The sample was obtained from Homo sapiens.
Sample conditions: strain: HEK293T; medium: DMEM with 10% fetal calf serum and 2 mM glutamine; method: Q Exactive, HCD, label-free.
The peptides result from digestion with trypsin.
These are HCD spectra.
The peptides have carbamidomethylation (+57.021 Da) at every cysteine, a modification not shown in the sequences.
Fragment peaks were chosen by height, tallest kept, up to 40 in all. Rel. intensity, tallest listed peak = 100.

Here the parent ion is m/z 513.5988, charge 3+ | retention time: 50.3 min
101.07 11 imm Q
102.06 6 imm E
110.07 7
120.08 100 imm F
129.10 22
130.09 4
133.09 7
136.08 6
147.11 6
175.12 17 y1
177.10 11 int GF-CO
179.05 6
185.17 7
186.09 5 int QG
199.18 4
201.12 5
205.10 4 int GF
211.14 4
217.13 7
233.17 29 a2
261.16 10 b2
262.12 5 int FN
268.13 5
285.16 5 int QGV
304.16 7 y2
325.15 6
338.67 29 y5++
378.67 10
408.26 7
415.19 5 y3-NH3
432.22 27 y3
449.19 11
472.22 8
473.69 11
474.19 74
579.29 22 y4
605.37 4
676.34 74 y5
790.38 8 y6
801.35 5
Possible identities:
  FLQGVGFNPFQER: confident
Calculated monoisotopic mass: 1537.7678 Da
Matched intensity: 62%
Organism: Homo sapiens
Neutral mass: 1537.775 Da